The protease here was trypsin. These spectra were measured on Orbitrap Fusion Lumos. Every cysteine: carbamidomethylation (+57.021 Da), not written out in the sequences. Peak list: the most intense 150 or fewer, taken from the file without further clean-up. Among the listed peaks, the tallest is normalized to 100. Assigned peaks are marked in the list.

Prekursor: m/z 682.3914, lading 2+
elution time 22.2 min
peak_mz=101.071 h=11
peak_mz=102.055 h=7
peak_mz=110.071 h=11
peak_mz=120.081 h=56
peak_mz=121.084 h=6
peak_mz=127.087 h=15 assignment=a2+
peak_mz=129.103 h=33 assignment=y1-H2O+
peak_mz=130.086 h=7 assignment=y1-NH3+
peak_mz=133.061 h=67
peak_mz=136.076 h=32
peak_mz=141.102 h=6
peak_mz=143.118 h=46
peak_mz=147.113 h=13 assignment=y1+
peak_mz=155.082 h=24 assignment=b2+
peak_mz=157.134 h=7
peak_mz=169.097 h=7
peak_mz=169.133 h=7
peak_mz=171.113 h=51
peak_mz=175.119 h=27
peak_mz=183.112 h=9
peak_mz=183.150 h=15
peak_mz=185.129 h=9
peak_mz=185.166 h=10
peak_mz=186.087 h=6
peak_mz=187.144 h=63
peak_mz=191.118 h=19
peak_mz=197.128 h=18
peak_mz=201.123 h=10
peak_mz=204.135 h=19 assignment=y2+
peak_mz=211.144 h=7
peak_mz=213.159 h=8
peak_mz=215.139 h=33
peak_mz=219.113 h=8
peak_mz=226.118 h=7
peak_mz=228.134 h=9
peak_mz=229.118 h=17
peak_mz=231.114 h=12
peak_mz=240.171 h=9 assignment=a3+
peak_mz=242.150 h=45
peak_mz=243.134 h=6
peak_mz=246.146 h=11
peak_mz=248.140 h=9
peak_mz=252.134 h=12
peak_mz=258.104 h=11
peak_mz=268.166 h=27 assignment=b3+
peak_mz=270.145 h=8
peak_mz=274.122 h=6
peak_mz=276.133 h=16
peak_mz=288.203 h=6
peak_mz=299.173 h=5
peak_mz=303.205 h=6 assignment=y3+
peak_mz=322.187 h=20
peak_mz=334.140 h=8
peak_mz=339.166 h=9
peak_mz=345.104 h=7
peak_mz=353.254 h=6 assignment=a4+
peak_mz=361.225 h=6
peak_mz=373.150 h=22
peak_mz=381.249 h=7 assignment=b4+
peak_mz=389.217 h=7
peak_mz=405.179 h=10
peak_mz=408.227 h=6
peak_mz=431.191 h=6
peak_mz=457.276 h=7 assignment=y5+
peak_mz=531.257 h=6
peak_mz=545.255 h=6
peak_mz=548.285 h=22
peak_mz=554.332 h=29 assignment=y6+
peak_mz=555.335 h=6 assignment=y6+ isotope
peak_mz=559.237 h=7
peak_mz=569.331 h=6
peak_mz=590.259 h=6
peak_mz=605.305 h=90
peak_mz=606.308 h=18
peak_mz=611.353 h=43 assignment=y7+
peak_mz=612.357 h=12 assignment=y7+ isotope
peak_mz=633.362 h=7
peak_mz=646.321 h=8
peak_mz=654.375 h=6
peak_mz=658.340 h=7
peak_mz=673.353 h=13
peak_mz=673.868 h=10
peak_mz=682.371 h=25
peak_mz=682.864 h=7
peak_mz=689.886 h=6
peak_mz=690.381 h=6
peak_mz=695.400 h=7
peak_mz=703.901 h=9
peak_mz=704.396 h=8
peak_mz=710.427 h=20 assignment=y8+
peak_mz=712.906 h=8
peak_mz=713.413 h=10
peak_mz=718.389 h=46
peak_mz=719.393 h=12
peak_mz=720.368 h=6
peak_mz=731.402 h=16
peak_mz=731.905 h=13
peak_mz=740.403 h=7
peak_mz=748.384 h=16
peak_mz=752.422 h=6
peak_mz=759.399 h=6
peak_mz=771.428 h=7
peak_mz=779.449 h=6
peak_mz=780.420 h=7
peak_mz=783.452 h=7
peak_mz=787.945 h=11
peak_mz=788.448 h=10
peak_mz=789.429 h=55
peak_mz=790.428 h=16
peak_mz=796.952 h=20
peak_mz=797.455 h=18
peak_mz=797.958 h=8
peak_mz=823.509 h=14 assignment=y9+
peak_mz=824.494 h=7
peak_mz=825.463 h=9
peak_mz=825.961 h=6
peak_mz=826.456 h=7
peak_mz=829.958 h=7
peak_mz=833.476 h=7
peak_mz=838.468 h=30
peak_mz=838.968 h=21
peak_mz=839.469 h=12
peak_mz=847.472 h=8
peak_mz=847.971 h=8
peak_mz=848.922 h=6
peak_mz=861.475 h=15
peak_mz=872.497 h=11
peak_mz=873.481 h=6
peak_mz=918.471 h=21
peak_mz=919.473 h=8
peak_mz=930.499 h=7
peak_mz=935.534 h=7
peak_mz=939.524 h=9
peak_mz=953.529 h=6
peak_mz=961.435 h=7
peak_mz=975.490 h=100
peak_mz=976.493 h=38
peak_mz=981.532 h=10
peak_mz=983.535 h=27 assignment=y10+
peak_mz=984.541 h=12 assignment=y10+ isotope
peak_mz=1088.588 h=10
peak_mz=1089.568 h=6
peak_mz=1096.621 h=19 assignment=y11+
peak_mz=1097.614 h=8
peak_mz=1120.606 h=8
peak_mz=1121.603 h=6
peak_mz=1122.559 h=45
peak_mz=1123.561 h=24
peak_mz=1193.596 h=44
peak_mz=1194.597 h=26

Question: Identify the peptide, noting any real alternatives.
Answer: GPILCLVGPPGVGK
Match confidence: 99%

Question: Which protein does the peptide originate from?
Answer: Lon protease (lon, Q9KQS8), residues 348 to 361.

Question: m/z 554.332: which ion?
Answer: At m/z 554.332 the ion is y6+, which denotes the last 6 residues (PPGVGK), charge 1+.